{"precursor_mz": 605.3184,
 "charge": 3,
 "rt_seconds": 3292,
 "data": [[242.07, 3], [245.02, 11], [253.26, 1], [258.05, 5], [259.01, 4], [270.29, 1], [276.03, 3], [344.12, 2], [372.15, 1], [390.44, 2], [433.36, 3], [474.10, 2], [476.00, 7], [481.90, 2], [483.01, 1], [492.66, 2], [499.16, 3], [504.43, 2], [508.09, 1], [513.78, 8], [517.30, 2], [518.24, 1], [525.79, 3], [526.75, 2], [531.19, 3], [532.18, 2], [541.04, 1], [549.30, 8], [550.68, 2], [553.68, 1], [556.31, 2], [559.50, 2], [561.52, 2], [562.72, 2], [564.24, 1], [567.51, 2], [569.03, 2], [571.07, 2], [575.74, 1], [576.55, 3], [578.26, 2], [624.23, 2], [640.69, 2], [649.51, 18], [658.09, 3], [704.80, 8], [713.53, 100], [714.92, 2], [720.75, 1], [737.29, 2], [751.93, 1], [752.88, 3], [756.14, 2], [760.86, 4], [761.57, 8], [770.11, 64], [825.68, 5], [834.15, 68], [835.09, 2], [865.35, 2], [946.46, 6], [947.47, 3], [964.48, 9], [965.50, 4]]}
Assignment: LRKQSQENLAEQLQE
Confidence: 99%
Other possibilities: nothing close
Formula: C75H128N24O28
Calculated monoisotopic mass: 1812.9330 Da
Error: +0.2 ppm
Explained intensity: 66%
From protein: Large ribosomal subunit protein uL29 (rpl35, O74904)
Organism: Schizosaccharomyces pombe
Order not shown by the fragments: L1-L9, A10-E11
Ions assigned: 276.03 [y2], 517.30 [y4], 549.30 [b9 2+], 649.51 [b11 2+], 713.53 [b12 2+], 770.11 [b13 2+], 513.78 [b13 3+], 834.15 [b14 2+], 258.05 [y2-H2O], 499.16 [y4-H2O], 704.80 [b12-H2O 2+ or b12-NH3 2+]

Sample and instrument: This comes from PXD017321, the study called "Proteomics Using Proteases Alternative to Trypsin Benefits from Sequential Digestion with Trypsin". Origin (species): Schizosaccharomyces pombe OY26. Recorded for this sample: strain: oy26; material: whole cell lysate; extract: in-gel digest with GluC. Enzymatic digestion was performed using Glu-C. Spectra were recorded on LTQ Orbitrap Elite using CID fragmentation. Fragments were measured at unit resolution, so match them within 0.5 m/z.